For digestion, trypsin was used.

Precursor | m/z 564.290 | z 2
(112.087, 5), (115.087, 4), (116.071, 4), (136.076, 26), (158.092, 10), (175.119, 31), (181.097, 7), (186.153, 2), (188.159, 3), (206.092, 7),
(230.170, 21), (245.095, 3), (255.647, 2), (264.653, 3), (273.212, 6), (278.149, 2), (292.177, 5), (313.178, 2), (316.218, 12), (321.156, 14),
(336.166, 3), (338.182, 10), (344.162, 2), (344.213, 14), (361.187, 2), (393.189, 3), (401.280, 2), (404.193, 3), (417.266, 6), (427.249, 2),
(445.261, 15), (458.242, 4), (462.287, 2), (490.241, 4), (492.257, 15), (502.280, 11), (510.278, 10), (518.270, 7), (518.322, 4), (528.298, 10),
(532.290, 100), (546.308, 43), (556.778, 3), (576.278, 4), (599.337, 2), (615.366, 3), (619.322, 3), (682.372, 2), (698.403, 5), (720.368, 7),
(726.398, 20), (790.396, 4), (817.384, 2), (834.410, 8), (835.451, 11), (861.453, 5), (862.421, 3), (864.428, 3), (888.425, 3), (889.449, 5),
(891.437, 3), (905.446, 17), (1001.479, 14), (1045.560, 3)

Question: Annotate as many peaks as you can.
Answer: 112.087 = immonium R-NH3 | 136.076 = immonium Y | 158.092 = y1-NH3 | 175.119 = y1 | 230.170 = whole tag | 316.218 = a1 | 321.156 = y2-NH3 | 338.182 = y2 | 344.213 = b1 | 417.266 = a2 | 427.249 = b2-H2O | 445.261 = b2 | 518.270 = y4-CH4SO | 528.298 = b3-H2O | 532.290 = p-CH4SO 2+ | 546.308 = b3 | 619.322 = y5-CH4SO | 720.368 = y6-CH4SO | 726.398 = b5-CH4SO | 790.396 = b5

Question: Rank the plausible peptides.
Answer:
1) (+229.16)-NTTPM(+15.99)YR (prob. 0.95)

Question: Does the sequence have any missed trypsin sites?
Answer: None present.